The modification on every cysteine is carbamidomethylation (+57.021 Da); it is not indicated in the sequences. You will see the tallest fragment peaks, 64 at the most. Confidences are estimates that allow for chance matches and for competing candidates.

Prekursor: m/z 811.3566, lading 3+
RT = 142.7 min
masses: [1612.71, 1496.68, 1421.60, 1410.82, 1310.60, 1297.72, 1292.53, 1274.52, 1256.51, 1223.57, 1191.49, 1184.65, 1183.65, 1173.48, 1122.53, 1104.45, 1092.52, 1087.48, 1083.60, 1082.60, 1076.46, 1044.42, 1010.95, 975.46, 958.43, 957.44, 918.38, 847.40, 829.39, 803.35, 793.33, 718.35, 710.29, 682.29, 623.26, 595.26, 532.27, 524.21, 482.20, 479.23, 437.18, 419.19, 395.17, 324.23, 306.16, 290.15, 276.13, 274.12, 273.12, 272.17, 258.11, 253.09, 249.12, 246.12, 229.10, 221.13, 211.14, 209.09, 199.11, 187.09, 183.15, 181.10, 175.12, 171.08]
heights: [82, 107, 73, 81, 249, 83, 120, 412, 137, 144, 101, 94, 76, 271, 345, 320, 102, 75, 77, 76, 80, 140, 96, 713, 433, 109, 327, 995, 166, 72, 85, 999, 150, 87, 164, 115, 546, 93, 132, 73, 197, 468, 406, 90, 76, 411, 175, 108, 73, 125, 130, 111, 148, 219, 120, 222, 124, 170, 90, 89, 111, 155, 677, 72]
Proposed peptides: {"EPWSPSHDWSTFQEWLEDR": "very strong"}
Precursor mass error: -1.1 ppm
Explained intensity: 75%
Bonds covered: 11 of 18
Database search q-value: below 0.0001
Precursor neutral mass: 2431.048 Da
Residues the ladder does not order: E1-D8
Marked peaks:
y1: 175.12
a2: 199.11
b2-18: 209.09
int. TF-28: 221.13
int. WS-28: 246.12
int. TF: 249.12
int. HD: 253.09
int. QE: 258.11
y2-17: 273.12
int. WS: 274.12
int. FQ: 276.13
y2: 290.15
b3-18: 395.17
y3: 419.19
int. PSHD: 437.18
y7-18(2+): 479.23
b4-18: 482.20
y4: 532.27
int. PSHDW: 623.26
int. PSHDWS: 710.29
y5: 718.35
b7-18: 803.35
y6-18: 829.39
y6: 847.40
b8-18: 918.38
y7-18: 957.44
y7-17: 958.43
y7: 975.46
b9-18: 1104.45
y8: 1122.53
b10-18: 1191.49
y9: 1223.57
b11-18: 1292.53
y10: 1310.60
y11: 1496.68

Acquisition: The origin of the sample is Dicentrarchus labrax. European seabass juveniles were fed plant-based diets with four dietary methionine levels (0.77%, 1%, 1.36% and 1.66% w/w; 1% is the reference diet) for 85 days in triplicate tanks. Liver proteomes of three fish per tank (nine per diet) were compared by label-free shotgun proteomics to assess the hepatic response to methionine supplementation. Conditions of this sample: material: liver; time: 85 days of feeding. Proteins were digested with trypsin. Mass spectrometer: Q Exactive.